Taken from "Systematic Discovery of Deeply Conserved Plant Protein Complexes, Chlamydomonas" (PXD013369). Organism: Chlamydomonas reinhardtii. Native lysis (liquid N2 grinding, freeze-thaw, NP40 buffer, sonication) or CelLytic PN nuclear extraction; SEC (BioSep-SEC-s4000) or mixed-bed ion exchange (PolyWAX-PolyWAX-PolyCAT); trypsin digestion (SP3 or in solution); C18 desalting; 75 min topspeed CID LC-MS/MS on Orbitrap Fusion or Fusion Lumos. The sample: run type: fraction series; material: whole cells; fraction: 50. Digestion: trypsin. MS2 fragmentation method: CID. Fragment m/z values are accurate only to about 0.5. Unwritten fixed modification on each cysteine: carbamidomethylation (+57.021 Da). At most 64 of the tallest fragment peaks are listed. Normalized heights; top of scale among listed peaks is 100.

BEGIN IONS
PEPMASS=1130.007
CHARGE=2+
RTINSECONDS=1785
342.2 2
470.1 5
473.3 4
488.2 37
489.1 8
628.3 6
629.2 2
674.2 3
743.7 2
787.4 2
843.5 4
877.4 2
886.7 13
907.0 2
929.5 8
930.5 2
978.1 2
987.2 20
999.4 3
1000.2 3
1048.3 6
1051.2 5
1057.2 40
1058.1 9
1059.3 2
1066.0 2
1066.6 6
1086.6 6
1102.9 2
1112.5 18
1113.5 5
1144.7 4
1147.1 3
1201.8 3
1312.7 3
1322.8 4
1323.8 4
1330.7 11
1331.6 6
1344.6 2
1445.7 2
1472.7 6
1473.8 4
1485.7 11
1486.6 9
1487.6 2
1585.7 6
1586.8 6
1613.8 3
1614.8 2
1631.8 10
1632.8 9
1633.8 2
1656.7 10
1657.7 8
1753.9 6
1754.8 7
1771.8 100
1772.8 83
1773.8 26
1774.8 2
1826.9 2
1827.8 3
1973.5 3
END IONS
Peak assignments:
m/z 488.2: y4
m/z 674.2: y6
m/z 787.4: y7
m/z 1330.7: y11
m/z 1445.7: y12
m/z 1631.8: y13
m/z 987.2: y16++
m/z 1051.2: y17++
m/z 628.3: b6
m/z 929.5: b8
m/z 1472.7: b12
m/z 1585.7: b13
m/z 1656.7: b14
m/z 1771.8: b15
m/z 886.7: b15++
m/z 1057.2: b18++
m/z 1312.7: y11-H2O
m/z 1613.8: y13-H2O
m/z 1753.9: b15-H2O
m/z 1754.8: b15-NH3
m/z 489.1: y4 iso1
m/z 629.2: b6 iso1
m/z 930.5: b8 iso1
m/z 1331.6: y11 iso1
m/z 1473.8: b12 iso1
m/z 1586.8: b13 iso1
m/z 1632.8: y13 iso1
m/z 1657.7: b14 iso1
m/z 1772.8: b15 iso1
Likeliest peptide: ASKPEDWDEREEIADPEDK, confident, 99%
Modified residues: none | Formula: C95H143N25O39 | Calculated monoisotopic mass: 2257.9975 Da | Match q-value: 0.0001 | Source protein: Calreticulin (Q9STD3) | Residues whose order the peaks leave open: A1-S2, P4-D6, E9-E12, P16-D18